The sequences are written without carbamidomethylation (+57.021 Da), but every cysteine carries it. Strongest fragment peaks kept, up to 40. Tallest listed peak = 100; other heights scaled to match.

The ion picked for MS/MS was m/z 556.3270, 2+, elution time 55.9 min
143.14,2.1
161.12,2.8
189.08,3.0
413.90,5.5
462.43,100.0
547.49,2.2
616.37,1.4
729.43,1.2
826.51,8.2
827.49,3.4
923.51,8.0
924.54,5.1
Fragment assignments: 161.12 = a2, 189.08 = b2, 413.90 = y7(2+), 462.43 = y8(2+), 547.49 = precursor-18(2+), 616.37 = y5, 729.43 = y6, 826.51 = y7, 827.49 = y7 isotope, 923.51 = y8, 924.54 = y8 isotope
Candidate sequences:
1. STPPLQLLSR 0.90
Molecular formula: C49H86N14O15 | Calculated monoisotopic mass: 1110.6397 Da | Explained intensity: 99% | Bond coverage: 4 of 9 | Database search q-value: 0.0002 | Protein: Rho guanine nucleotide exchange factor 26 (Arhgef26, D3YYY8) | Measured neutral mass: 1110.639 Da | Residues the ladder does not order: S1-T2, Q6-R10

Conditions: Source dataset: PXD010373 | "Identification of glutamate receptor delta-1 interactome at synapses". The sample comes from Mus musculus. The sample: strain: Swiss; material: brain synaptic membrane fraction; time: postnatal day 15; extract: immunoprecipitation, on-bead tryptic digest. Digestion protease: trypsin. Spectra were recorded on Orbitrap Fusion Lumos using HCD fragmentation. The fragment scans are low resolution (about ±0.5 m/z).